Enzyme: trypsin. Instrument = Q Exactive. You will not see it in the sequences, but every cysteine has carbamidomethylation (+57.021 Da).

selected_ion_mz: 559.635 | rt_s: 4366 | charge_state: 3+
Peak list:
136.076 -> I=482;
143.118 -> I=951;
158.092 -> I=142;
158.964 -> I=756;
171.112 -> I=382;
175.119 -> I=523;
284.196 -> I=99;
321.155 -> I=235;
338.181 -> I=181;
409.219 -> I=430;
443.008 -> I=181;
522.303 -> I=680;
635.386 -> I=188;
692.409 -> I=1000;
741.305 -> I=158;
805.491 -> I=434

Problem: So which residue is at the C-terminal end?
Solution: Arginine (R).

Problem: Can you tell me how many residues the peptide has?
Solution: 16 residues long.

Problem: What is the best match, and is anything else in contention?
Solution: GLGTDEDAIIGILAYR
Probability: 0.99
Next best: -

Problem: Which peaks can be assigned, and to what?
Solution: 692.409 y6, 143.118 a2, 522.303 y4, 175.119 y1, 136.076 immonium Y, 805.491 y7, 409.219 y3, 171.112 b2, 321.155 y2-NH3, 635.386 y5, 338.181 y2, 741.305 b8-H2O, 158.092 y1-NH3, 284.196 int. IIG